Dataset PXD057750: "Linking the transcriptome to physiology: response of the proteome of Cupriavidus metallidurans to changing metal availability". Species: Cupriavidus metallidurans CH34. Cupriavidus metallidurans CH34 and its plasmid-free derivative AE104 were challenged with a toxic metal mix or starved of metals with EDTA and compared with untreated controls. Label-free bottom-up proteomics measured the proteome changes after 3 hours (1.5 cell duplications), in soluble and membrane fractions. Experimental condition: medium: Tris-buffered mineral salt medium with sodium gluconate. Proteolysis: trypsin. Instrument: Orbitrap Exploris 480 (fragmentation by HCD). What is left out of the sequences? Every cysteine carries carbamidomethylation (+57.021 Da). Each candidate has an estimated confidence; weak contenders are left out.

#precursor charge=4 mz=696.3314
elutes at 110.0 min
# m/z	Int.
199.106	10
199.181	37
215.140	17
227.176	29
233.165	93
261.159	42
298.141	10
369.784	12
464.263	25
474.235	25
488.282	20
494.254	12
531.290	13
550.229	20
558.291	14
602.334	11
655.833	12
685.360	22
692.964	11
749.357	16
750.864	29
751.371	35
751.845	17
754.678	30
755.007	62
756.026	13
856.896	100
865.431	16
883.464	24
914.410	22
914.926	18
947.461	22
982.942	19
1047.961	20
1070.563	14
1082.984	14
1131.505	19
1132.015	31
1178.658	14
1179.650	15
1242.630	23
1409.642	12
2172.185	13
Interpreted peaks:
- 233.165: a2
- 261.159: b2
- 298.141: int PAE
- 464.263: y4
- 550.229: int PAEHD
- 750.864: y13^2
- 751.371: y13^2 isotope
- 754.678: y20^3
- 755.007: y20^3 isotope
- 856.896: y15^2
- 914.410: y16^2
- 982.942: y17^2
- 1082.984: y19^2
- 1131.505: y20^2
- 1132.015: y20^2 isotope
Rank 1: FLFLPAEHDPDSYVREEGTDAFAR, probability 90%
PTMs: none | Chemical formula: C126H180N32O40 | Precursor error: -2.5 ppm | Intensity explained: 53% | Cleavages seen: 8 of 23 | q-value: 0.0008 | Protein: DNA primase (dnaG, Q1LK42) | Neutral mass: 2781.296 Da | Order taken from the database: F1-L2, F3-L4, A6-E7, P10-D11, S12-D20, A21-R24